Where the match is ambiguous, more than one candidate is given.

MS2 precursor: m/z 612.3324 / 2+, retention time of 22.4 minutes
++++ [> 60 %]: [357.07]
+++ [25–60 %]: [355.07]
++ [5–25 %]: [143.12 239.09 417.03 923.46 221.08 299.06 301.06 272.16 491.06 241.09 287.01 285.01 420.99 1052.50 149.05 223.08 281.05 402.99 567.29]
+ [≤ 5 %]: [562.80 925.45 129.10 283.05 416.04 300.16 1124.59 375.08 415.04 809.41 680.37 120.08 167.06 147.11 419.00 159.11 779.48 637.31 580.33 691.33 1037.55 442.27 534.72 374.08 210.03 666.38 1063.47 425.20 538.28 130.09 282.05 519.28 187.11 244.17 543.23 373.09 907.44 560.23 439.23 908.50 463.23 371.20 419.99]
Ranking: {"VSEEIKIYDK": "90%"}
Formula: C55H90N12O19 | Error: +4.7 ppm | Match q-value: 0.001 | Precursor neutral mass: 1222.650 Da | Order not shown by the fragments: Y8-D9
Peak annotations: 562.80: y9^2, 129.10: y1-H2O, 1124.59: y9, 147.11: y1, 159.11: a2, 779.48: y6, 1037.55: y8, 666.38: y5, 425.20: y3, 538.28: y4, 130.09: y1-NH3, 519.28: y8^2, 187.11: b2, 908.50: y7

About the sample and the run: The peptides result from digestion with trypsin. Setup: LTQ Orbitrap Elite, HCD.